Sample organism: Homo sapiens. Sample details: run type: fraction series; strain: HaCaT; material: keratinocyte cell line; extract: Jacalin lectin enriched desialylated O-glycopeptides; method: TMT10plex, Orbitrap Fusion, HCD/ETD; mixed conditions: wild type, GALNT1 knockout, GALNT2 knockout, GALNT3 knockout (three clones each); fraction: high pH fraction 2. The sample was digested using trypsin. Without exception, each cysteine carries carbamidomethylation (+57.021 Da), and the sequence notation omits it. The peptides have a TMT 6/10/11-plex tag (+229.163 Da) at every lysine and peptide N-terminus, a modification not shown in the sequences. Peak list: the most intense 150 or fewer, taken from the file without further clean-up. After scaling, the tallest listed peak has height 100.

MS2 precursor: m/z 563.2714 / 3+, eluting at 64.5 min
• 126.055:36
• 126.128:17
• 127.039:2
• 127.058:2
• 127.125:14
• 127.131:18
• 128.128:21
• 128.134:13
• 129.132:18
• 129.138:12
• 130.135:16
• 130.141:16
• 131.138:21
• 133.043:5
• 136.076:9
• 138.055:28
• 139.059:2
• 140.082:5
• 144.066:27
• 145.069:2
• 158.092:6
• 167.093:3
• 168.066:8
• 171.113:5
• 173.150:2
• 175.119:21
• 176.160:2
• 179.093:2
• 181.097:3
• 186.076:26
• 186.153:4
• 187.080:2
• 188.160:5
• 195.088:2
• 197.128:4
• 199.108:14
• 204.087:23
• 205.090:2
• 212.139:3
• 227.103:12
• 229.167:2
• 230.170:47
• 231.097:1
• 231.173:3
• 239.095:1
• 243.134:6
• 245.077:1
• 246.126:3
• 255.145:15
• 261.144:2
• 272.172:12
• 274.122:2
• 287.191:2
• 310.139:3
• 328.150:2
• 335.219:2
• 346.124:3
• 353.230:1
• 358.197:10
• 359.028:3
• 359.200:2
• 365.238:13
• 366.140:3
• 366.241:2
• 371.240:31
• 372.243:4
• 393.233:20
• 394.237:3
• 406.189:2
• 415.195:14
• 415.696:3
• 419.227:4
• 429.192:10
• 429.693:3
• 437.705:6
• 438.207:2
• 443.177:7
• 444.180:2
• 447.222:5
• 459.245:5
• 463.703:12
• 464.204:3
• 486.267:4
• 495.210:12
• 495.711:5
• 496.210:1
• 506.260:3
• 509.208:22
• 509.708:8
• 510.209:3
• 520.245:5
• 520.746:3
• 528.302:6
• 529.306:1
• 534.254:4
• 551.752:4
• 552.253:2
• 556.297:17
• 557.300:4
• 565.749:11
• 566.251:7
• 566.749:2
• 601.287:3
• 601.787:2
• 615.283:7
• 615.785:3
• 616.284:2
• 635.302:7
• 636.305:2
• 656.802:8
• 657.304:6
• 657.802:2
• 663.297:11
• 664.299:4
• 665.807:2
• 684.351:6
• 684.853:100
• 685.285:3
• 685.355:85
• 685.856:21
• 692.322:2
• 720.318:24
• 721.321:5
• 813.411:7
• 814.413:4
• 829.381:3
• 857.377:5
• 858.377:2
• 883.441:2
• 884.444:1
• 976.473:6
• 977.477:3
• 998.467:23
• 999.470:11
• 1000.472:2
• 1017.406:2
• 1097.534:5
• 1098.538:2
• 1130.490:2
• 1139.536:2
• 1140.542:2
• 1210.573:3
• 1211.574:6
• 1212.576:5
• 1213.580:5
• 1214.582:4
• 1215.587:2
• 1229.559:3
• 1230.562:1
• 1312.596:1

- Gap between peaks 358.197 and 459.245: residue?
  For a gap of 101.048, the match is threonine (T), with residue mass 101.048.

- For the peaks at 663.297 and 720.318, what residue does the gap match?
  Observed 57.021, residue mass 57.021, matched to glycine (G).

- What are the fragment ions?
  126.128: reporter
127.125: reporter
127.131: reporter
128.128: reporter
128.134: reporter
129.132: reporter
129.138: reporter
130.135: reporter
130.141: reporter
131.138: reporter
133.043: imm C(cam)
230.170: intact tag
231.173: intact tag M+1
243.134: y2-H2O+
261.144: y2+
287.191: b1+
358.197: y3+
359.200: y3+ M+1
419.227: a2+
429.192: b6++
429.693: b6++ M+1
447.222: b2+
459.245: y4+
506.260: a3+
509.208: b7++
509.708: b7++ M+1
510.209: b7++ M+2
534.254: b3+
565.749: b8++
566.251: b8++ M+1
566.749: b8++ M+2
615.283: b9++
615.785: b9++ M+1
616.284: b9++ M+2
635.302: a4+
636.305: a4+ M+1
656.802: b10-H2O++
657.304: b10-H2O++ M+1
657.802: b10-H2O++ M+2
663.297: b4+
664.299: b4+ M+1
665.807: b10++
692.322: a5+
720.318: b5+
721.321: b5+ M+1
813.411: y7-H2O+
814.413: y7-H2O+ M+1
829.381: a6+
857.377: b6+
858.377: b6+ M+1
1017.406: b7+
1130.490: b8+
1229.559: b9+
1230.562: b9+ M+1
1312.596: b10-H2O+

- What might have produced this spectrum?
  GCSEGHCLVTPEI
How sure: 0.99
Not ruled out: none close

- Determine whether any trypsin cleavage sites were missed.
  It has none.

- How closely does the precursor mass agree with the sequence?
  Calc. m/z 563.2709, error +0.9 ppm.

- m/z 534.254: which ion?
  The m/z 534.254 peak is b3+, meaning the first 3 residues (GCS), charge 1+.